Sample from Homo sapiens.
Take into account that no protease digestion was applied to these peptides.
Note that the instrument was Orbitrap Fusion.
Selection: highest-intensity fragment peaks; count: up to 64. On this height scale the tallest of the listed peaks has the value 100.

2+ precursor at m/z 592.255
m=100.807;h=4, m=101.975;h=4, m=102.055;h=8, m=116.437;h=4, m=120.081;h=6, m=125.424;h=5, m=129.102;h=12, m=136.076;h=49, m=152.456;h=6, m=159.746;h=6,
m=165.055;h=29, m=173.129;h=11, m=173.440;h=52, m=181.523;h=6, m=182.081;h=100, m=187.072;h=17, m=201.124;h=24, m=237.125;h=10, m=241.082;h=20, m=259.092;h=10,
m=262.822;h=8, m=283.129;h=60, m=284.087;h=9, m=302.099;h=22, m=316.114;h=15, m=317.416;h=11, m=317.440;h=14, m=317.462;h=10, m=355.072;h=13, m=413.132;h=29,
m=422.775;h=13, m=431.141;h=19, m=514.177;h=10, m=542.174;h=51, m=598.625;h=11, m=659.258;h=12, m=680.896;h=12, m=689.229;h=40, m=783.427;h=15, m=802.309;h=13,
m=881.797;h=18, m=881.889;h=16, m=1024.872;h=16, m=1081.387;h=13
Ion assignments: 182.081 is y1 +Y, 283.129 is y2 +T, 259.092 is b2 +EE, 431.141 is b4 +DG, 689.229 is b6 +EE, 802.309 is b7 +I, 241.082 is b2-H2O, 413.132 is b4-H2O, 542.174 is b5-H2O, 102.055 is a1, 173.129 is VT-CO internal, 187.072 is GE internal, 201.124 is VT internal, 284.087 is EDG-H2O internal, 302.099 is EDG internal, 316.114 is GEE internal, 136.076 is immonium Y
Proposed peptide: EEDGEEIVTY
Est. probability: 99%
PTMs: none
Chemical formula: C50H74N10O23
Calculated monoisotopic mass: 1182.4928 Da
Matched intensity: 60%
Backbone bonds with an ion: 6 of 9
Protein match: Protein Churchill (CHURC1, Q8WUH1)
Residues: 48-57
Residues whose order the peaks leave open: D3-G4